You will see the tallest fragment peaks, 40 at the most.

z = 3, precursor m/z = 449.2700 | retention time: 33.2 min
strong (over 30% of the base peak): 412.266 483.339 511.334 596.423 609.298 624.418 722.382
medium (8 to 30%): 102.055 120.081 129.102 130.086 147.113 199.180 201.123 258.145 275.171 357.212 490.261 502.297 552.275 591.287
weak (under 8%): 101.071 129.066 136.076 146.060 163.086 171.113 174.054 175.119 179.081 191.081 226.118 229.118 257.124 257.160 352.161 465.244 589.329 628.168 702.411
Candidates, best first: {"RVVGVLLGSW[Trp->Kynurenin]QK": 0.90}
Modifications: oxidation to kynurenine on W10
Formula: C61H104N18O16
Calculated monoisotopic mass: 1344.7878 Da
Precursor error: +0.3 ppm
Protein match: 26S proteasome non-ATPase regulatory subunit 7 (PSMD7, P51665)
Residues: 34-45
Protein's organism: Homo sapiens
Observed mass: 1344.788 Da
Explained peaks: 511.33 b5, 624.42 b6, 609.30 y5, 596.42 a6, 483.34 a5, 412.27 b4, 722.38 y6, 129.10 y1-H2O, 147.11 y1, 258.15 y2-NH3, 130.09 y1-NH3, 275.17 y2, 552.28 y4, 591.29 y5-H2O, 120.08 b2-NH3 2+, 257.16 y2-H2O, 101.07 Q immonium, 171.11 int(LG), 465.24 y3

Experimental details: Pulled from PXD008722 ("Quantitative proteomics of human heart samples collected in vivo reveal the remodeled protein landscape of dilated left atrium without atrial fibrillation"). Material from Homo sapiens was analysed. Recorded for this sample: material: right atrium biopsy; clinical group: mitral valve regurgitation; fraction: 7. Digestion was done with trypsin. Fragmentation by HCD; spectra measured on Q Exactive.